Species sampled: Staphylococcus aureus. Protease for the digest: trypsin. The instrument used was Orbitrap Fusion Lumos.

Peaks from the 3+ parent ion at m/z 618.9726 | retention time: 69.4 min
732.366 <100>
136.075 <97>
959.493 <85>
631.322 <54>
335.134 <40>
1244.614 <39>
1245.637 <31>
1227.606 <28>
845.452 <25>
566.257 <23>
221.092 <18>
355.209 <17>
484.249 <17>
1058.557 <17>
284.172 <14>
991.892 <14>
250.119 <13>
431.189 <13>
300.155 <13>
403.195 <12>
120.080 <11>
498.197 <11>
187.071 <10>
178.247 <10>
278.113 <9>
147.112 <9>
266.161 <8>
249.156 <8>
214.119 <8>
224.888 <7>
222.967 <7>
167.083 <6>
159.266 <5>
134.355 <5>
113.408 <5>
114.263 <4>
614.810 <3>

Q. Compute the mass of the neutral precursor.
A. Using (m/z − 1.00728) × 3, the mass is 1853.896 Da.

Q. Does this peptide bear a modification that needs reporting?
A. None.

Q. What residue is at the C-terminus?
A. K (lysine).

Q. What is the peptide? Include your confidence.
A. YGNYLGEVNLTFEAHK (confidence 99%)

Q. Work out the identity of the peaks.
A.
imm(F) 120.080
imm(Y) 136.075
y1 147.112
internal GE 187.071
internal VN 214.119
b2 221.092
internal NY-CO 250.119
y2-H2O 266.161
internal NY 278.113
y2 284.172
internal LGE 300.155
b3 335.134
y3 355.209
y4 484.249
b4 498.197
y5 631.322
y6 732.366
y7 845.452
y8 959.493
y9 1058.557
y11-NH3 1227.606
y11 1244.614